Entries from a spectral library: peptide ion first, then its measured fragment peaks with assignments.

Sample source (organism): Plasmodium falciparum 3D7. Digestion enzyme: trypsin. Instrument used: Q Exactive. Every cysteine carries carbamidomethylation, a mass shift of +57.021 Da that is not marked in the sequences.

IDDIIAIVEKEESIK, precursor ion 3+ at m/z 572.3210
119.05[15] | 120.08[100] | 129.10[76] y1-H2O+ | 130.09[24] y1-NH3+ | 136.08[54] | 147.11[36] y1+ |
157.13[23] int(IA-CO) | 159.09[16] | 159.11[8] | 173.13[11] | 175.12[26] | 183.11[29] |
185.13[32] int(IA) | 185.16[13] int(IV-CO) | 199.18[30] | 201.12[92] a2+ | 213.16[7] int(IV) | 215.14[10] |
221.13[9] | 222.09[7] | 226.15[13] | 227.10[10] | 229.12[75] b2+ | 231.06[19] int(DD) |
233.16[10] | 240.13[14] int(EK-H2O) | 244.17[14] | 256.13[7] | 258.15[9] int(EK) | 260.20[9] y2+ |
263.14[8] | 267.12[16] | 284.20[7] int(AIV) | 298.14[8] | 298.21[18] int(IIA) | 300.16[7] |
316.15[16] a3+ | 323.21[14] | 342.20[28] int(DII) | 344.15[97] b3+ | 347.23[13] y3+ | 411.22[9] |
413.24[29] int(DIIA) | 415.18[10] | 457.23[22] b4+ | 469.31[8] | 476.27[12] y4+ | 528.27[24] |
566.37[27] | 587.30[14] y5-H2O+ | 605.31[15] y5+ | 641.35[7] b6+ | 713.43[8] | 733.41[22] y6+ |
775.45[19] | 815.42[8] | 844.44[7] y7-H2O+ | 862.45[37] y7+ | 961.52[72] y8+ | 1074.61[43] y9+ |
1145.64[60] y10+ | 1258.72[25] y11+ | 1466.76[9] | 1489.80[10]
Probability correct: 0.99

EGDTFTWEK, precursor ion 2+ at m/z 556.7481
84.04[27] E-H2O immonium | 84.08[68] K-NH3 immonium | 86.10[100] | 87.06[3] | 88.04[16] D immonium | 101.07[6] |
101.11[4] K immonium | 102.06[16] a1+ | 110.07[11] | 120.08[41] F immonium | 129.07[3] | 129.10[71] y1-H2O+ |
130.06[6] | 130.09[23] y1-NH3+ | 136.08[15] | 141.07[7] | 147.11[32] y1+ | 159.08[4] a2+ |
159.09[15] W immonium | 169.06[18] b2-H2O+ | 171.08[9] | 173.13[12] | 175.12[7] | 185.16[22] |
187.07[3] b2+ | 189.09[11] | 199.07[5] | 199.18[6] | 212.10[5] | 213.16[8] |
215.14[9] | 217.08[7] | 221.13[9] | 226.12[3] | 230.15[4] | 240.13[6] |
243.13[5] | 248.16[6] | 249.12[6] | 256.09[3] | 258.14[21] y2-H2O+ | 260.14[7] |
276.15[19] y2+ | 284.09[11] b3-H2O+ | 288.13[12] | 310.18[5] | 316.13[6] | 325.19[5] |
339.13[4] | 349.11[4] | 357.14[4] | 367.12[14] | 385.13[16] b4-H2O+ | 417.18[3] int(TWE) |
438.27[4] | 462.23[17] y3+ | 486.20[7] | 563.28[27] y4+ | 680.35[4] | 692.34[3] y5-H2O+ |
710.35[14] y5+ | 811.40[4] y6+ | 868.43[5] | 899.42[5]
Probability correct: 0.99

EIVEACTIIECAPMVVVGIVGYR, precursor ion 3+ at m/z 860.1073
181.06[4] | 197.13[4] | 199.07[3] | 199.18[4] int(II-CO) | 201.11[18] int(PM-CO) | 215.14[23] a2+ |
227.18[3] int(II) | 229.10[29] int(PM) | 229.12[9] int(VE) | 232.07[4] int(AC) | 243.13[20] b2+ | 270.11[4] |
290.08[4] int(EC) | 296.20[4] | 300.15[7] int(VEA) | 312.16[10] | 324.19[9] b3-H2O+ | 328.17[24] int(PMV) |
338.18[3] y2+ | 342.20[12] b3+ | 357.16[3] int(CTI-H2O) | 361.12[5] int(EAC) | 375.17[4] int(CTI) | 378.18[6] y3-NH3+ |
395.20[14] y3+ | 399.24[4] | 403.16[4] int(IEC) | 427.24[12] int(PMVV) | 428.20[4] | 444.15[3] |
453.23[7] b4-H2O+ | 471.25[5] b4+ | 477.25[6] y4-NH3+ | 494.27[15] y4+ | 524.27[8] b5-H2O+ | 542.28[9] b5+ |
557.24[7] | 575.25[4] | 607.36[13] y5+ | 664.38[67] y6+ | 674.32[4] a6+ | 688.33[4] |
694.34[4] | 702.31[4] b6+ | 763.44[54] y7+ | 785.35[9] b7-H2O+ | 803.36[9] b7+ | 862.51[53] y8+ |
880.42[4] | 898.43[14] b8-H2O+ | 916.44[18] b8+ | 961.58[33] y9+ | 1016.51[3] | 1029.52[8] b9+ |
1092.62[14] y10+ | 1158.57[4] b10+ | 1179.57[7] | 1189.67[100] y11+ | 1260.71[10] y12+ | 1278.65[4] |
1298.63[3] | 1420.74[8] y13+ | 1549.79[6] y14+ | 1662.86[3] y15+
Probability correct: 0.99

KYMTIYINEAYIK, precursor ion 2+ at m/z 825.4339
120.08[6] | 129.10[100] y1-H2O+ | 130.09[16] y1-NH3+ | 136.08[51] Y immonium | 147.11[25] y1+ | 159.09[6] |
187.14[5] int(TI-CO) | 197.17[5] | 215.12[12] | 215.14[5] int(TI) | 219.11[5] | 226.08[4] int(NE-H2O) |
228.14[7] int(IN) | 233.10[4] int(MT) | 235.11[5] int(AY) | 242.19[5] y2-H2O+ | 244.09[14] int(NE) | 247.15[15] |
249.16[11] int(IY-CO) | 260.20[19] y2+ | 264.17[6] a2+ | 267.12[7] int(YM-CO) | 274.16[10] b2-H2O+ | 277.16[8] int(IY) |
292.17[13] b2+ | 295.11[6] int(YM) | 315.13[18] int(NEA) | 322.19[5] | 328.17[7] int(MTI-H2O) | 346.18[4] int(MTI) |
357.18[5] int(INE) | 378.15[7] int(YMT-H2O) | 378.20[7] int(TIY) | 391.20[5] int(YIN) | 396.16[7] int(YMT) | 405.20[17] b3-H2O+ |
423.21[11] b3+ | 423.26[15] y3+ | 428.22[5] int(INEA) | 478.19[11] int(NEAY) | 491.23[5] | 494.30[13] y4+ |
506.25[8] b4-H2O+ | 509.24[5] int(YMTI) | 520.24[6] int(YINE) | 524.26[5] b4+ | 566.30[6] | 591.28[10] |
609.35[5] a5+ | 619.33[8] b5-H2O+ | 623.34[6] y5+ | 637.34[9] b5+ | 737.38[15] y6+ | 754.34[5] |
800.40[7] b6+ | 850.47[12] y7+ | 913.49[6] b7+ | 1013.53[27] y8+ | 1126.62[9] y9+ | 1156.58[6] b9+ |
1227.67[15] y10+ | 1358.71[14] y11+ | 1390.68[4] b11+ | 1521.77[5] y12+
Probability correct: 0.99

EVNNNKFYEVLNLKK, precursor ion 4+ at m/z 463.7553
129.10[85] y1-H2O+ | 130.07[14] | 130.09[51] y1-NH3+ | 132.08[8] | 136.08[100] Y immonium | 141.07[5] |
142.05[13] | 143.12[7] | 147.11[13] y1+ | 155.12[6] | 157.10[13] | 159.09[38] |
170.06[7] | 171.11[9] | 175.11[23] | 175.12[15] | 183.11[92] | 186.12[12] |
200.14[9] | 201.12[29] a2+ | 203.10[10] | 209.09[6] | 211.11[13] b2-H2O+ | 212.07[6] |
226.12[6] | 228.13[22] | 229.09[7] | 242.19[10] | 246.16[18] | 257.20[5] y2-H2O+ |
265.12[14] | 275.21[19] y2+ | 282.15[6] | 283.14[12] | 293.11[12] | 314.13[7] |
325.15[6] b3-H2O+ | 327.20[9] int(VLN) | 341.22[6] int(LNL) | 359.24[8] | 381.21[8] | 388.29[12] y3+ |
416.26[44] | 420.15[8] | 437.18[7] | 502.34[29] y4+ | 585.31[6] | 602.34[6] |
615.42[36] y5+ | 647.28[5] | 714.49[21] y6+ | 825.52[10] y7-H2O+ | 843.53[13] y7+ | 949.44[7] |
969.61[9] | 1047.44[14] | 1350.64[7] | 1377.65[5] | 1395.66[12] | 1421.67[7] |
1438.67[7] | 1493.66[15] | 1535.72[18] | 1633.75[11]
Probability correct: 0.99

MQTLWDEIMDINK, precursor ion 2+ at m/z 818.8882
120.08[20] | 129.10[30] y1-H2O+ | 130.09[10] y1-NH3+ | 136.08[100] | 147.11[19] y1+ | 149.07[29] |
159.09[24] W immonium | 175.12[11] | 183.15[7] | 185.16[6] | 187.14[14] | 201.12[13] |
211.14[8] | 212.10[11] | 215.14[14] | 216.10[10] | 226.12[7] | 228.13[9] |
243.08[18] b2-NH3+ | 243.13[6] | 249.16[82] | 260.11[52] b2+ | 260.20[9] | 261.16[25] y2+ |
267.12[6] | 277.15[52] | 300.17[7] | 302.11[6] | 304.10[15] | 317.13[6] |
326.12[6] | 328.19[10] | 343.14[30] b3-H2O+ | 358.16[12] int(DEI) | 360.16[8] int(IMD) | 361.15[31] b3+ |
373.14[8] | 374.24[13] y3+ | 416.26[7] | 431.16[11] int(WDE) | 472.26[6] | 473.31[8] |
489.20[6] int(DEIM) | 489.27[16] y4+ | 491.25[6] | 544.24[9] int(LWDE) | 571.32[7] | 604.23[7] |
620.31[20] y5+ | 620.38[6] | 733.39[8] y6+ | 790.31[7] | 829.47[11] | 830.52[14] |
862.44[8] y7+ | 917.54[9] | 942.55[8] | 977.46[17] y8+ | 1031.59[10] | 1037.58[33] |
1163.54[22] y9+ | 1259.70[8] | 1276.62[7] y10+ | 1377.67[16] y11+
Probability correct: 0.99